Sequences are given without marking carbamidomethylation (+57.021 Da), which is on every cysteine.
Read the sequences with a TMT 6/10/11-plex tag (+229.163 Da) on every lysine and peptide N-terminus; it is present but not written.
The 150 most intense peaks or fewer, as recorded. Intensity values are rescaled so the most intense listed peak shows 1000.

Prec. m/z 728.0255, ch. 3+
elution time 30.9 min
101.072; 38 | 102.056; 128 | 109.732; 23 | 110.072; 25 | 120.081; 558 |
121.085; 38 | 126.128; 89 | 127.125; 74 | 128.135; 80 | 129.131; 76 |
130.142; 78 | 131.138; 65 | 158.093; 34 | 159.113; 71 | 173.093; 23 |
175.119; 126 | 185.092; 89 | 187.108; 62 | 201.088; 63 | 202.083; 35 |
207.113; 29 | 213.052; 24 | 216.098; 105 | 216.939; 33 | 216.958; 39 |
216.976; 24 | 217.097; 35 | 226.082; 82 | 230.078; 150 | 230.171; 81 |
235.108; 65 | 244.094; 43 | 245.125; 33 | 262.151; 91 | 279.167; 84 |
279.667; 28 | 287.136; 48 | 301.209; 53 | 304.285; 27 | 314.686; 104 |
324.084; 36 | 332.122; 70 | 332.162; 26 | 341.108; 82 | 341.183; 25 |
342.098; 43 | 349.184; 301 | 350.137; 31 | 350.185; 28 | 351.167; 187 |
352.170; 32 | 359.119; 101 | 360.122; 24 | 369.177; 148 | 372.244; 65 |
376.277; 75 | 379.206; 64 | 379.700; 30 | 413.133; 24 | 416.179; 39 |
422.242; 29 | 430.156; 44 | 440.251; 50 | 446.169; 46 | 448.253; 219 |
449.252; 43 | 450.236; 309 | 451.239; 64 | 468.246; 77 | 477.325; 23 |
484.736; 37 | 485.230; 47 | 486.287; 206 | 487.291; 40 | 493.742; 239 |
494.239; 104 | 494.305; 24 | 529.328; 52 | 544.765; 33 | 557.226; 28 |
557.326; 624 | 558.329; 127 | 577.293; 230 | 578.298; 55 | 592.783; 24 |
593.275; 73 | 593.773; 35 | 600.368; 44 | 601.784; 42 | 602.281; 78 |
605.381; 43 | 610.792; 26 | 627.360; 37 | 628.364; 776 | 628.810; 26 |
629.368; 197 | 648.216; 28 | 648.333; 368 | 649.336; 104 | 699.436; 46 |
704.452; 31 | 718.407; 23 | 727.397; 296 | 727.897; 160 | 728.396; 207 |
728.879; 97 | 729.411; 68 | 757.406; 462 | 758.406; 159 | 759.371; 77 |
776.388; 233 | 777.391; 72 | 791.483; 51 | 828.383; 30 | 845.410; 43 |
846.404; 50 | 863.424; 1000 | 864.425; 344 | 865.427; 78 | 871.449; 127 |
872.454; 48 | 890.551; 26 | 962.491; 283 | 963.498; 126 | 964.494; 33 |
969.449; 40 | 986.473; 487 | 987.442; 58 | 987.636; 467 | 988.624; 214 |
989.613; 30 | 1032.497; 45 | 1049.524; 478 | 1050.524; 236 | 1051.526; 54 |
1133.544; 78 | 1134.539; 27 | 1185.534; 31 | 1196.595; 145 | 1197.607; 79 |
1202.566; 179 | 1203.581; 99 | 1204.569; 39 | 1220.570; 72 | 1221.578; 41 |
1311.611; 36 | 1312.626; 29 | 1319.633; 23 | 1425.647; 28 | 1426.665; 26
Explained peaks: {"101.072": "imm Q", "102.056": "imm E", "120.081": "imm F", "121.085": "imm F isotope", "126.128": "reporter ion", "127.125": "reporter ion", "128.135": "reporter ion", "129.131": "reporter ion", "130.142": "reporter ion", "131.138": "reporter ion", "158.093": "y1-NH3", "159.113": "internal SV-CO", "173.093": "internal AE-CO", "175.119": "y1", "187.108": "internal SV", "201.088": "internal AE", "202.083": "internal ND-CO", "207.113": "internal FS-CO", "216.098": "internal SQ", "217.097": "internal FS-H2O", "226.082": "internal EN-H2O", "230.078": "internal ND", "230.171": "intact tag", "235.108": "internal FS", "244.094": "internal EN", "245.125": "y2-NH3", "262.151": "y2", "287.136": "internal SQA", "301.209": "b1", "341.108": "internal END-H2O", "349.184": "y3", "350.137": "internal DFS", "350.185": "y3 isotope", "359.119": "internal END", "360.122": "internal END isotope", "372.244": "b2", "416.179": "internal SQAE", "430.156": "internal AEND", "448.253": "y4", "449.252": "y4 isotope", "486.287": "b3", "487.291": "b3 isotope", "529.328": "a4", "557.326": "b4", "558.329": "b4 isotope", "577.293": "y5", "578.298": "y5 isotope", "600.368": "a5", "628.364": "b5", "629.368": "b5 isotope", "648.333": "y6", "649.336": "y6 isotope", "729.411": "a6", "757.406": "b6", "758.406": "b6 isotope", "759.371": "y7-NH3", "776.388": "y7", "777.391": "y7 isotope", "845.410": "y8-H2O", "846.404": "y8-NH3", "863.424": "y8", "864.425": "y8 isotope", "865.427": "y8 2nd isotope", "871.449": "b7", "872.454": "b7 isotope", "962.491": "y9", "963.498": "y9 isotope", "964.494": "y9 2nd isotope", "969.449": "b8-NH3", "986.473": "b8", "1032.497": "y10-NH3", "1049.524": "y10", "1050.524": "y10 isotope", "1051.526": "y10 2nd isotope", "1133.544": "b9", "1134.539": "b9 isotope", "1196.595": "y11", "1197.607": "y11 isotope", "1202.566": "b10-H2O", "1220.570": "b10", "1221.578": "b10 isotope", "1311.611": "y12", "1319.633": "b11"}
Possible identities:
#1 AANAAENDFSVSQAEVSSR (99%)
Mods: only the fixed ones | Chemical formula: C87[13C]4H145N26[15N]O35 | Precursor error: +2.1 ppm | Share of listed intensity explained: 71% | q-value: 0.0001 | Neutral mass: 2181.055 Da | Residues whose order the peaks leave open: none

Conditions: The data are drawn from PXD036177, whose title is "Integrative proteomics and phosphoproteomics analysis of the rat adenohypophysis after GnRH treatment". Taxonomy: Rattus norvegicus. The sample: material: adenohypophysis; multiplexed conditions: negative control and GnRH (gonadorelin) treated. The peptides come from proteins digested with trypsin. The instrument in this experiment was Q Exactive HF; ions were fragmented by HCD.